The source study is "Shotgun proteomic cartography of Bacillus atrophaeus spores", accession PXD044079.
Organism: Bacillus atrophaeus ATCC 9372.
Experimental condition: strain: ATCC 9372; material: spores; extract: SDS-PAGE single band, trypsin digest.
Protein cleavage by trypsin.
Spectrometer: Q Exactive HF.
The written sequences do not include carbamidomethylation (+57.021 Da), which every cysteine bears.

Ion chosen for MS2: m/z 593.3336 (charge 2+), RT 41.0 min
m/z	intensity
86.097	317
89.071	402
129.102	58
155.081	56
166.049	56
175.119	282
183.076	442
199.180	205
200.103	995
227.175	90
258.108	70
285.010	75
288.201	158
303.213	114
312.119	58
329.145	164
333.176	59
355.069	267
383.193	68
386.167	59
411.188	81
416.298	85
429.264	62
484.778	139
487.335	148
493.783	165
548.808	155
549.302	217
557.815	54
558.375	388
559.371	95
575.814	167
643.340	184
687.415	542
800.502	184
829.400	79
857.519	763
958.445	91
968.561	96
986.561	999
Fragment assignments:
imm L/I	86.097
y1	175.119
b2-NH3	183.076
b2	200.103
internal QE	258.108
y2	303.213
b3-NH3	312.119
b3	329.145
b4	386.167
y3	416.298
y8++	429.264
y9-H2O++	484.778
y4	487.335
y9++	493.783
y10-H2O++	548.808
y10-NH3++	549.302
y10++	557.815
y5	558.375
y6	687.415
y7	800.502
y8	857.519
y9	986.561
Suggested sequence: AQEGLEAAIKR, probability 0.99
Precursor error: +1.1 ppm
Matched intensity: 74%
Protein's organism: Bacillus atrophaeus
Measured neutral mass: 1184.653 Da
Order not fixed by the main ion series: none